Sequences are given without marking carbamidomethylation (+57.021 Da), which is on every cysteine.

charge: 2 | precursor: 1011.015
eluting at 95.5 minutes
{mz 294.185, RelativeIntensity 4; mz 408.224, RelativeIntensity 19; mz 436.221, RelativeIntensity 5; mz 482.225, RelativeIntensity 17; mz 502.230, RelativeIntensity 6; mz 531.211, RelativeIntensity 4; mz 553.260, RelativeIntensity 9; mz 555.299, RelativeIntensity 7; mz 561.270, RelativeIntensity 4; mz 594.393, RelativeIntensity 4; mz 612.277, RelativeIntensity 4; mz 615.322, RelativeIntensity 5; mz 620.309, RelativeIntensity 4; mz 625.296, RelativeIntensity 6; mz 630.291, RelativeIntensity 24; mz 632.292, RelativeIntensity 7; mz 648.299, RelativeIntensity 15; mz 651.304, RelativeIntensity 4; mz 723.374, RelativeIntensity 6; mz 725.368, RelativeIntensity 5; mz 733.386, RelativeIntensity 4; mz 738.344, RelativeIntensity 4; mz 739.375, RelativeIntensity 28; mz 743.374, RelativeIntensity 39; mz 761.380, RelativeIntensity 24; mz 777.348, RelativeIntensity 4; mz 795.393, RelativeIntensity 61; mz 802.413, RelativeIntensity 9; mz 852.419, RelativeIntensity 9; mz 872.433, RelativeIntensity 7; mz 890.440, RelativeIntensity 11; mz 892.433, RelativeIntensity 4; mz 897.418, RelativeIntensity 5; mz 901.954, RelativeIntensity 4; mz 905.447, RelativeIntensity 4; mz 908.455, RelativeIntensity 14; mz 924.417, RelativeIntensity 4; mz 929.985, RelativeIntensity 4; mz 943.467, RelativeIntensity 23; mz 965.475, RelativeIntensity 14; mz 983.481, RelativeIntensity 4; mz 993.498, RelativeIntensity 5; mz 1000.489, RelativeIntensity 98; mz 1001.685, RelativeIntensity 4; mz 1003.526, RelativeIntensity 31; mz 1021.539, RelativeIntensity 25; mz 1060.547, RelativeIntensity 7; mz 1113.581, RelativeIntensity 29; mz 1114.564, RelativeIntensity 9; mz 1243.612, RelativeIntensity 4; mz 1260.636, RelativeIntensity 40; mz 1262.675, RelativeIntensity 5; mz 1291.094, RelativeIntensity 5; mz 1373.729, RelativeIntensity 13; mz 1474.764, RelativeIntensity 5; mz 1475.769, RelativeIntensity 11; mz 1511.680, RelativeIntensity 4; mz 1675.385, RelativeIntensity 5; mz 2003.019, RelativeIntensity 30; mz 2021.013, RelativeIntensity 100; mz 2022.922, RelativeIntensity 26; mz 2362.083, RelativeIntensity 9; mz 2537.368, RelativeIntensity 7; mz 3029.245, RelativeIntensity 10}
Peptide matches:
* ISSMQTIFLGFGPSFNFK: 0.99
PTMs: none; Chemical formula: C96H141N21O25S; Theoretical neutral mass: 2020.0128 Da; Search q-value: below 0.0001; Measured neutral mass: 2020.015 Da; Order not shown by the fragments: I1-Q5, F11-G12, P13-S14, F17-K18
Interpreted peaks: 2021.013 -> prec, 1000.489 -> y9, 1260.636 -> y11, 743.374 -> b7-18, 1003.526 -> b9-18, 1113.581 -> y10, 739.375 -> y6, 1021.539 -> b9, 630.291 -> b6-18, 761.380 -> b7, 943.467 -> y8, 408.224 -> y3, 648.299 -> b6, 908.455 -> b8, 1373.729 -> y12, 890.440 -> b8-18, 1060.547 -> b10-18, 555.299 -> y4, 625.296 -> y5-17, 1474.764 -> y13, 294.185 -> y2, 901.954 -> y16-18(2+), 983.481 -> y9-17, 620.309 -> a6, 1243.612 -> y11-17

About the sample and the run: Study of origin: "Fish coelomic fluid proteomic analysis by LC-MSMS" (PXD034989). Enzymatic digestion was performed using trypsin. The data come from timsTOF Pro.